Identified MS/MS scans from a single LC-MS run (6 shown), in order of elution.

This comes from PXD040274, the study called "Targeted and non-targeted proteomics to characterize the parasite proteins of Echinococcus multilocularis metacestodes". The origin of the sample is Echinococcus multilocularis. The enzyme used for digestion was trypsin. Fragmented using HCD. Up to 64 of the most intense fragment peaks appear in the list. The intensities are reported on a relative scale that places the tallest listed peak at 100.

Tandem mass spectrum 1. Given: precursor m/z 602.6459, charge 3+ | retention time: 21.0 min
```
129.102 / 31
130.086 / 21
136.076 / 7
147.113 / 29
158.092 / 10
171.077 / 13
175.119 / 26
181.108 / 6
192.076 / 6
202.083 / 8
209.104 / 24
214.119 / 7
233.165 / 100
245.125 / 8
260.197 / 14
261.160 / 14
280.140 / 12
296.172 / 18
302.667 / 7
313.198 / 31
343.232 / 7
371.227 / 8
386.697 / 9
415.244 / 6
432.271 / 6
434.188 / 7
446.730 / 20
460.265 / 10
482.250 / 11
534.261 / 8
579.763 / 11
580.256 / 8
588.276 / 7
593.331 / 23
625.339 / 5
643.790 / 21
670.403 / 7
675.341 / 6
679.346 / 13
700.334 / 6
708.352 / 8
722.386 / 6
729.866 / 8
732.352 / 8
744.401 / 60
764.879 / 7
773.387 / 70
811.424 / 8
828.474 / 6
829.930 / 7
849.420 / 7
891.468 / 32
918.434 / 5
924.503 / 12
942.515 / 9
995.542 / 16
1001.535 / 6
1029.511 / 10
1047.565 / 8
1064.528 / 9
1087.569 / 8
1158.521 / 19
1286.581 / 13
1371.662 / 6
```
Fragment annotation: y1-H2O = 129.102, y1-NH3 = 130.086, Imm-Y = 136.076, y1 = 147.113, a2 = 233.165, y2 = 260.197, b2 = 261.160, y3-NH3 = 371.227, STHR internal = 482.250, y11^2+ = 679.346, y12^2+ = 729.866, y13-NH3^2+ = 764.879, y13^2+ = 773.387, y14^2+ = 829.930, y9 = 1064.528
Assignment: FISTHRPEYSAEQIK, probability 99%
Apparently also in the isolation window: VGRFPISANSR/2 at m/z 602.33, with y1 = 175.119, b3 = 313.198, b4 = 460.265, y5 = 534.261, b6 = 670.403, y7 = 744.401, b8 = 828.474, y8 = 891.468, b9 = 942.515, y9 = 1047.565

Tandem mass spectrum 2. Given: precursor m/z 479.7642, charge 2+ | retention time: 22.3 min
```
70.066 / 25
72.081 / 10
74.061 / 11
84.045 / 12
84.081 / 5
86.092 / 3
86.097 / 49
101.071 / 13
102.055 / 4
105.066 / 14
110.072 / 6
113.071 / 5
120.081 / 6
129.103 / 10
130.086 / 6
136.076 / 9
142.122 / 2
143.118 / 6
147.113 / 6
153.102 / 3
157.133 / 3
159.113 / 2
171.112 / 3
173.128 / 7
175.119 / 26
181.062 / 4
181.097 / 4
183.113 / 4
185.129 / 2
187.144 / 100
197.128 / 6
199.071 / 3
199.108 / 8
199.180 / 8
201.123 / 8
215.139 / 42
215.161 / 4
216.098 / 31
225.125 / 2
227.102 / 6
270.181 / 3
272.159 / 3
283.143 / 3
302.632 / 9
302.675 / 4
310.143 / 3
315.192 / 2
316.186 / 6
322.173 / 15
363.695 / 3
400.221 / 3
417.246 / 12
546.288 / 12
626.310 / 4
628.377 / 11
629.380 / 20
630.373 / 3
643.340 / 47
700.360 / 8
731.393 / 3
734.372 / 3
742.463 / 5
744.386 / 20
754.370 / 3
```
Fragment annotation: Imm-P = 70.066, a1 = 74.061, Imm-E-H2O = 84.045, Imm-L/I = 86.097, Imm-E = 102.055, TP-CO internal = 171.112, y1 = 175.119, TP-H2O internal = 181.097, a2 = 187.144, b2-H2O = 197.128, TP internal = 199.108, b2 = 215.139, PE internal = 227.102, b3 = 316.186, y5^2+ = 322.173, y6-H2O^2+ = 363.695, y3-NH3 = 400.221, y3 = 417.246, y4 = 546.288, y5-NH3 = 626.310, y5 = 643.340, y6 = 744.386
Assignment: TLTPELER, probability 99%

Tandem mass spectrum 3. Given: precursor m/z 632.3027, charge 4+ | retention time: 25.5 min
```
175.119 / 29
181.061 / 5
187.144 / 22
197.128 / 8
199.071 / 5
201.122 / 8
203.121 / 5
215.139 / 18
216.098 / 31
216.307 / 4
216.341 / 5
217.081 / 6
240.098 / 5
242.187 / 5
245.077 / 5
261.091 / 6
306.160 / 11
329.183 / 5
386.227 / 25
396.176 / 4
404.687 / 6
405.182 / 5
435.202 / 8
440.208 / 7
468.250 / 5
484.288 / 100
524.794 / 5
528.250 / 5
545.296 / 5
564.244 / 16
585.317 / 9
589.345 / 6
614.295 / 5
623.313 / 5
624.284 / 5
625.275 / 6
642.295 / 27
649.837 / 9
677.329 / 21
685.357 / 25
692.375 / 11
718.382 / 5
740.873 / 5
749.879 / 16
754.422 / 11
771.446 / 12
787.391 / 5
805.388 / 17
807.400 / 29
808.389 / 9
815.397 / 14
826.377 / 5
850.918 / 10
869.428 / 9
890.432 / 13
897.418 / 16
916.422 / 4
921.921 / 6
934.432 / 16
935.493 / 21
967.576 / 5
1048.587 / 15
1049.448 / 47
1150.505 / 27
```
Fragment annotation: y1 = 175.119, IT-CO internal = 187.144, PV internal = 197.128, ES-H2O internal = 199.071, IT internal = 215.139, ES internal = 217.081, ME internal = 261.091, y6^2+ = 386.227, b7-H2O^2+ = 404.687, b7-NH3^2+ = 405.182, b8-H2O^2+ = 440.208, y8^2+ = 484.288, b4 = 528.250, y10^2+ = 585.317, b5-H2O = 624.284, b5-NH3 = 625.275, b5 = 642.295, y11^2+ = 649.837, y12^2+ = 685.357, y13-H2O^2+ = 740.873, y13^2+ = 749.879, y6-NH3 = 754.422, y6 = 771.446, y14^2+ = 815.397, b7 = 826.377, y15^2+ = 850.918, a8 = 869.428, b8 = 897.418, y8 = 967.576
Assignment: ERQNNPSAMEAESDPVPEITRR, probability 99%

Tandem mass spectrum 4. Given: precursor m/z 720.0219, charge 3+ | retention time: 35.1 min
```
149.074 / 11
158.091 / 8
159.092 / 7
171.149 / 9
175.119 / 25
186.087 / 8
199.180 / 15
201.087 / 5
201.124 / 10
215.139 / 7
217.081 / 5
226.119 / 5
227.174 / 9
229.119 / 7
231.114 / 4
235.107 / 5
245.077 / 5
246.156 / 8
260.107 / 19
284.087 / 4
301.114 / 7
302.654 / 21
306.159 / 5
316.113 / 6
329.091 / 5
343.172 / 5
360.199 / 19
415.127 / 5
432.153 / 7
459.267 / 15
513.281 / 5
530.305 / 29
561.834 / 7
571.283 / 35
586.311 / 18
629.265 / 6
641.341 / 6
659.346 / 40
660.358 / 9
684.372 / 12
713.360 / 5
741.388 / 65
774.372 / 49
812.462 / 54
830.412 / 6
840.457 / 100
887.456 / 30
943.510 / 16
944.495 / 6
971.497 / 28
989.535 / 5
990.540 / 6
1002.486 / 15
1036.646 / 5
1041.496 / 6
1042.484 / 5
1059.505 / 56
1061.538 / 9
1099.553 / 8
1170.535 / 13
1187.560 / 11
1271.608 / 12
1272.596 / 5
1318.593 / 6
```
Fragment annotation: y1-NH3 = 158.091, y1 = 175.119, QG internal = 186.087, EA internal = 201.087, DI-CO internal = 201.124, DE-CO internal = 217.081, DI internal = 229.119, VM internal = 231.114, DE internal = 245.077, y2 = 246.156, MQ internal = 260.107, QGD internal = 301.114, DEA internal = 316.113, y3-NH3 = 343.172, y3 = 360.199, MQGD internal = 432.153, y4 = 459.267, y5-NH3 = 513.281, y5 = 530.305, b5 = 571.283, y6-H2O = 641.341, y6 = 659.346, b6 = 684.372, b7 = 741.388, y7 = 774.372, a8 = 812.462, b8 = 840.457, y8 = 887.456, b9 = 971.497, y9 = 1002.486, y10-H2O = 1041.496, y10-NH3 = 1042.484, y10 = 1059.505, b10 = 1099.553, y11-NH3 = 1170.535, y11 = 1187.560, b12 = 1271.608, y12 = 1318.593
Assignment: RLEGDIGVMQGDLDEAVNAR, probability 99%

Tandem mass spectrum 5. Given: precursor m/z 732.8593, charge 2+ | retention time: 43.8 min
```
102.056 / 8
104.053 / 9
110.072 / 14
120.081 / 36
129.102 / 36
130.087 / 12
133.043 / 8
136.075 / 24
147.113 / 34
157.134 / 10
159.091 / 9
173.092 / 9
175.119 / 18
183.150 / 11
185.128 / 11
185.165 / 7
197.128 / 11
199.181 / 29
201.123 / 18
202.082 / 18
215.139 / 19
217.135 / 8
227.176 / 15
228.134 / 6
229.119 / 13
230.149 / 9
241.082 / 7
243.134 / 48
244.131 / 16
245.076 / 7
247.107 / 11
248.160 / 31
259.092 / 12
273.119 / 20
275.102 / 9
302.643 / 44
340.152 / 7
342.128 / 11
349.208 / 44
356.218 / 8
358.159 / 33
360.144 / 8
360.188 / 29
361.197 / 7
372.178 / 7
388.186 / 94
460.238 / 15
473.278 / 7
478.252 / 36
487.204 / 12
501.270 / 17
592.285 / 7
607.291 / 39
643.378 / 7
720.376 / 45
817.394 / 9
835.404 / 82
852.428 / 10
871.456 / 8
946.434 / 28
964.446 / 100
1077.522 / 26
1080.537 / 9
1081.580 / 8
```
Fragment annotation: Imm-E = 102.056, y1-H2O = 129.102, y1-NH3 = 130.087, Imm-Y = 136.075, y1 = 147.113, LL-CO internal = 199.181, DI-CO internal = 201.123, LE-CO internal = 215.139, LL internal = 227.176, DI internal = 229.119, y2-H2O = 230.149, EE-H2O internal = 241.082, LE internal = 243.134, ED internal = 245.076, a2 = 247.107, y2 = 248.160, EE internal = 259.092, b2 = 275.102, LED-H2O internal = 340.152, y3 = 349.208, LLE internal = 356.218, LED internal = 358.159, a3 = 360.188, IEE internal = 372.178, b3 = 388.186, y4-H2O = 460.238, a4 = 473.278, y4 = 478.252, EDIE internal = 487.204, b4 = 501.270, y5 = 607.291, y6 = 720.376, y7-H2O = 817.394, y7 = 835.404, y8-H2O = 946.434, y8 = 964.446, y9 = 1077.522
Assignment: [-17.0265]-QYLLEDIEETTK, probability 99%

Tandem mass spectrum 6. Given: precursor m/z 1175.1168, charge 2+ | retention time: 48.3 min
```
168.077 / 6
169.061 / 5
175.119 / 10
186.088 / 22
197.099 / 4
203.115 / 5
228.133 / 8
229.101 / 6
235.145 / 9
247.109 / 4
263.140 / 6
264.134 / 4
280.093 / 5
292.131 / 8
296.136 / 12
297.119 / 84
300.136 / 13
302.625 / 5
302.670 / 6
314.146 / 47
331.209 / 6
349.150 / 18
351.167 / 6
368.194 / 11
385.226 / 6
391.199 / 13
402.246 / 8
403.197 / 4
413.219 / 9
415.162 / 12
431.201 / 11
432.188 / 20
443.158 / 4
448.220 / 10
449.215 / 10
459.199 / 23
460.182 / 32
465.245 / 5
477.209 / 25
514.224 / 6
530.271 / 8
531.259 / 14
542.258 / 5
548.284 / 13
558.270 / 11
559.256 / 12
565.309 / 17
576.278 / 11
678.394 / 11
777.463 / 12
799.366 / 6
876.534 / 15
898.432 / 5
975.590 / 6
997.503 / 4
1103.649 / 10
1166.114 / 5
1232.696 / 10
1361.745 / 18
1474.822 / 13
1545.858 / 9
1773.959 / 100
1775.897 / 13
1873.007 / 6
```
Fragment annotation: b2-H2O = 168.077, b2-NH3 = 169.061, y1 = 175.119, b2 = 186.088, QV internal = 228.133, PM internal = 229.101, YV-CO internal = 235.145, YV internal = 263.140, QY-CO internal = 264.134, QY internal = 292.131, b3-H2O = 296.136, b3-NH3 = 297.119, PMA internal = 300.136, b3 = 314.146, y3 = 331.209, GQY internal = 349.150, QYV internal = 391.199, y4 = 402.246, PMAI internal = 413.219, GQYV internal = 448.220, a4 = 449.215, b4-H2O = 459.199, b4-NH3 = 460.182, b4 = 477.209, y5-NH3 = 548.284, b5-H2O = 558.270, b5-NH3 = 559.256, y5 = 565.309, b5 = 576.278, y6 = 678.394, y7 = 777.463, y8 = 876.534, y9 = 975.590, y10 = 1103.649, parent-H2O^2+ = 1166.114, y11 = 1232.696, y12 = 1361.745, y13 = 1474.822, y14 = 1545.858, y16 = 1773.959, y17 = 1873.007
Assignment: QGQYVPMAIEEQVVVIYAGVR, probability 99%